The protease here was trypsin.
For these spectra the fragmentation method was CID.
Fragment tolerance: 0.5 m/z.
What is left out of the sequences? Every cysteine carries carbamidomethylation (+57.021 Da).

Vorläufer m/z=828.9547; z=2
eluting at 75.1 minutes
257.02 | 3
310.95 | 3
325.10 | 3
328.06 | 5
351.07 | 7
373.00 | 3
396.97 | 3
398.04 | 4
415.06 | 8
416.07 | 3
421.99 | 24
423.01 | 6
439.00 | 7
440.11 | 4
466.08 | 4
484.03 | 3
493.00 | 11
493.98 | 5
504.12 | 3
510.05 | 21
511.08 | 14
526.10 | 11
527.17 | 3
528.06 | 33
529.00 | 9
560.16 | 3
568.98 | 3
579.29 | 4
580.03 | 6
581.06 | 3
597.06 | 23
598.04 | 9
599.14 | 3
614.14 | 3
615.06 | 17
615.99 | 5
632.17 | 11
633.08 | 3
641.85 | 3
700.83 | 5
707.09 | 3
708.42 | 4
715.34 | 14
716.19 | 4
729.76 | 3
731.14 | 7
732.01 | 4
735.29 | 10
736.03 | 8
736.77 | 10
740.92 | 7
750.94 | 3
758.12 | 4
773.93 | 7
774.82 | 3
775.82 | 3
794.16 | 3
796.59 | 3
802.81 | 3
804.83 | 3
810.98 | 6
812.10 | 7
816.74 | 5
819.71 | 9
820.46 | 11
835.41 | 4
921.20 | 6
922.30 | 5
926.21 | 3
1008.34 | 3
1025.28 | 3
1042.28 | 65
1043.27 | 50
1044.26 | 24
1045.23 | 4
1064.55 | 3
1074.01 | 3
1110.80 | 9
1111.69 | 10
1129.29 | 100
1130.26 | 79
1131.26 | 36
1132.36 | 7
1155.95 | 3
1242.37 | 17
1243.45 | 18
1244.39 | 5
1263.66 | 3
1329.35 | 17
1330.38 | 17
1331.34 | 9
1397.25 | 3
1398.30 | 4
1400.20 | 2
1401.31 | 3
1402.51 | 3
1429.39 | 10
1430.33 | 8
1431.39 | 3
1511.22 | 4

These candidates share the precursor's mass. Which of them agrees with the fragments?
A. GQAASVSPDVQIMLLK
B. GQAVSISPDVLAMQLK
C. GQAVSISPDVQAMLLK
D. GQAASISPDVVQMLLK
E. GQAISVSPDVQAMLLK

D
b and y ions with a match: 12 for A, 6 for B, 8 for C, 19 for D and 8 for E.

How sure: high, 99%
Peak labels:
  257.02 b_3
  310.95 b_4-NH3
  328.06 b_4
  373.00 y_3
  396.97 b_5-H2O
  415.06 b_5
  504.12 y_4
  510.05 b_6-H2O
  528.06 b_6
  529.00 b_6 13C
  597.06 b_7-H2O
  614.14 y_5-H2O
  615.06 b_7
  615.99 b_7 13C
  632.17 y_5
  633.08 y_5 13C
  731.14 y_6
  732.01 y_6 13C
  736.03 y_14++
  819.71 parent-H2O++
  926.21 b_10
  1008.34 b_11-NH3
  1042.28 y_9
  1043.27 y_9 13C
  1129.29 y_10
  1130.26 y_10 13C
  1242.37 y_11
  1329.35 y_12
  1330.38 y_12 13C